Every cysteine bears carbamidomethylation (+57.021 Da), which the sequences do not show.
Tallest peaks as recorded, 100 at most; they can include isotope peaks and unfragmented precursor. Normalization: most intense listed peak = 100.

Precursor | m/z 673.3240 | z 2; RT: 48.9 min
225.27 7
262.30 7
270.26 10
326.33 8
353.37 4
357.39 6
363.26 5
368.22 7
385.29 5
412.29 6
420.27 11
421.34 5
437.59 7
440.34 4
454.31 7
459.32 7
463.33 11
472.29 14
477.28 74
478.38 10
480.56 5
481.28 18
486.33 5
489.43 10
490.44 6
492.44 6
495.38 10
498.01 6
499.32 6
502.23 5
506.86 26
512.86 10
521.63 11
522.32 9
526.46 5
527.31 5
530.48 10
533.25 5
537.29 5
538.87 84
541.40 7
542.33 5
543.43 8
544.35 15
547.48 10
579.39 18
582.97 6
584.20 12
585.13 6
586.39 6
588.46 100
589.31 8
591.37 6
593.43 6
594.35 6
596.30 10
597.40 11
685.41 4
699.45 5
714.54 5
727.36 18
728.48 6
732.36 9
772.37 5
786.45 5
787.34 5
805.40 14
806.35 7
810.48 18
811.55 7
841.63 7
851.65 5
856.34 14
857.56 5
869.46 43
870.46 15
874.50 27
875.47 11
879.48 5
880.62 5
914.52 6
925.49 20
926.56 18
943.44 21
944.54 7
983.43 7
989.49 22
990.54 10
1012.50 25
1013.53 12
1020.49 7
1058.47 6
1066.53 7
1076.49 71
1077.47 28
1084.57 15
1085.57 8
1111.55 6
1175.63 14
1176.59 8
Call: GLVSDM[+15.9949]IHGGTKD (confidence 0.99)
Mods: oxidation on M6 | Molecular formula: C55H92N16O21S | Calculated monoisotopic mass: 1344.6344 Da | Precursor error: -0.7 ppm | Intensity explained: 54% | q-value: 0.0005 | Protein: Putative Ni,Fe-hydrogenase I cytochrome b subunit (Bd1410, Q6MN52) | Observed mass: 1344.633 Da | Order not shown by the fragments: G1-L2, K12-D13
Peak labels: 262.30 y2, 270.26 b3, 357.39 b4, 363.26 y3, 420.27 y4, 454.31 b5-H2O, 459.32 y5-H2O, 472.29 b5, 477.28 y5, 478.38 y5 M+1, 495.38 y9++, 538.87 y10++, 588.46 y11++, 591.37 a6, 596.30 y6-H2O, 727.36 y7, 728.48 y7 M+1, 732.36 b7, 869.46 b8, 870.46 b8 M+1, 874.50 y8, 875.47 y8 M+1, 983.43 b10, 989.49 y9, 990.54 y9 M+1, 1058.47 y10-H2O, 1066.53 b11-H2O, 1076.49 y10, 1077.47 y10 M+1, 1084.57 b11, 1085.57 b11 M+1, 1175.63 y11, 1176.59 y11 M+1

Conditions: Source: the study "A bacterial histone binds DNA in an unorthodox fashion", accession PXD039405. Sample conditions: organism: Bdellovibrio bacteriovorus; material: cells; extract: sucrose gradient top fraction (soluble cytosolic proteins); method: LTQ Orbitrap Velos, CID, 120 min stepped gradient. The proteins had been digested by trypsin. The fragmentation method was CID. Fragment masses are of low resolution, good to about 0.5 m/z.